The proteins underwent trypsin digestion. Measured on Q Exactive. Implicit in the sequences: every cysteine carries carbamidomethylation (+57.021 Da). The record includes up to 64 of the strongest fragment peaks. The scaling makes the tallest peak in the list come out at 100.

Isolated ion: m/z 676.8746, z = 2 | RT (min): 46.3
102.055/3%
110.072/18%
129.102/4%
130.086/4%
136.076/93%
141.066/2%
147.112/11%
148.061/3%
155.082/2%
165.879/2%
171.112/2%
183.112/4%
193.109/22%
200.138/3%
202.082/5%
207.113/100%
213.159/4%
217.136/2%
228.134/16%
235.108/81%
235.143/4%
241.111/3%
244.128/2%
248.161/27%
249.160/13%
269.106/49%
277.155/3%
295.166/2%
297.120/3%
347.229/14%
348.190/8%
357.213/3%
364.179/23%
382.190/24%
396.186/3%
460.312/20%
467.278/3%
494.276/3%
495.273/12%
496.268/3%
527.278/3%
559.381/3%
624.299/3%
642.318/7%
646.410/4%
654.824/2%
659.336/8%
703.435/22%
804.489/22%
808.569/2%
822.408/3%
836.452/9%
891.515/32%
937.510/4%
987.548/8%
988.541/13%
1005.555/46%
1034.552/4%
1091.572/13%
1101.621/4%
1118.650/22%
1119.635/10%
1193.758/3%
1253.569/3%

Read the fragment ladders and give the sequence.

Converting the precursor at m/z 676.8746 (2+) to neutral mass gives 1351.735 Da.

Reading from the C-terminal end, the y series starts at water plus a proton (19.018):
y1 147.112: +128.094 = K
y2 248.161: +101.049 = T
y3 347.229: +99.068 = V
y4 460.312: +113.083 = L/I
y5 559.381: +99.069 = V
y6 646.410: +87.029 = S
y7 703.435: +57.025 = G
y8 804.489: +101.054 = T
y9 891.515: +87.026 = S
y10 1005.555: +114.040 = N
y11 1118.650: +113.095 = L/I
Step from the last y ion to MH+: 234.09 = perhaps A + Y, or F + S, or H + P (order unknown)

b fragments, read from the N-terminus, starting with one proton (1.007):
b2 235.108: +234.101 = perhaps A + Y, or F + S, or H + P (order unknown)
b3 348.190: +113.082 = L/I

Combined: {234.101}LNSTGSVLVTK. These steps give only the mass of each gap. Each L may be isoleucine.

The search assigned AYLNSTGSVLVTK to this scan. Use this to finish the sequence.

234.101: AY, 234.100 by calculation
Its calculated mass is 1351.735 Da, and the precursor gives 1351.735.

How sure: 0.99
Peak identities: 129.102 (y(1)-H2O), 130.086 (y(1)-NH3), 136.076 (Y immonium), 147.112 (y(1)), 200.138 (LN-CO internal), 202.082 (NS internal), 207.113 (a(2)), 213.159 (VL internal), 228.134 (LN internal), 235.108 (b(2)), 244.128 (GSV internal), 248.161 (y(2)), 249.160 (YL-CO internal), 277.155 (YL internal), 347.229 (y(3)), 348.190 (b(3)), 357.213 (GSVL internal), 460.312 (y(4)), 494.276 (y(10)-H2O²⁺), 559.381 (y(5)), 646.410 (y(6)), 703.435 (y(7)), 804.489 (y(8)), 891.515 (y(9)), 987.548 (y(10)-H2O), 988.541 (y(10)-NH3), 1005.555 (y(10)), 1101.621 (y(11)-NH3), 1118.650 (y(11))